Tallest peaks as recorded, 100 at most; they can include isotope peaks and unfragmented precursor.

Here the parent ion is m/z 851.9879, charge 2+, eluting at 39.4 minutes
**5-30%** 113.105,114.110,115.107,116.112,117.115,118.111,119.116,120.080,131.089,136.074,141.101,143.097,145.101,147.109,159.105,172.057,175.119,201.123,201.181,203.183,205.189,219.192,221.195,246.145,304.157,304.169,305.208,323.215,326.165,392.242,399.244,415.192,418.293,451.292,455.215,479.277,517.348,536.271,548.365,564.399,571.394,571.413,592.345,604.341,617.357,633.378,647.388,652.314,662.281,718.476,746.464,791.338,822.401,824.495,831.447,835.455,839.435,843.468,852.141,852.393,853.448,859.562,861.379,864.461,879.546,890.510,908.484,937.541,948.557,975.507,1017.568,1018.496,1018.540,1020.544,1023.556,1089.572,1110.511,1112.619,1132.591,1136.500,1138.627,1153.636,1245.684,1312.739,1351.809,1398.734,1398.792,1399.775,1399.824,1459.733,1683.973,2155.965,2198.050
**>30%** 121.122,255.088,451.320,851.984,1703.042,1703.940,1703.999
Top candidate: (+304.21)-SSLYYVN(+0.98)LVAIR (moderate, 80%) / another sequence or form (very weak, 20%)
Measured neutral mass: 1701.961 Da
Identified fragments: 121.12 = tag reporter; 175.12 = y1; 115.11 = tag reporter; 117.12 = tag reporter; 116.11 = tag reporter; 119.12 = tag reporter; 114.11 = tag reporter; 118.11 = tag reporter; 113.11 = tag reporter; 1132.59 = b7; 571.39 = y5; 1017.57 = b6; 136.07 = imm Y; 843.47 = parent-NH3++; 392.24 = b1; 948.56 = y8; 479.28 = b2; 1245.68 = b8; 451.29 = a2; 604.34 = y10-NH3++; 1398.73 = b10-NH3

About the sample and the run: Biological source: Arachis hypogaea. Recorded for this sample: run type: fraction series; material: shell; extract: high-pH reversed-phase peptide fraction; itraq channels: mixed treatment conditions. Proteins were cut into peptides with trypsin. Spectrometer: TripleTOF 5600.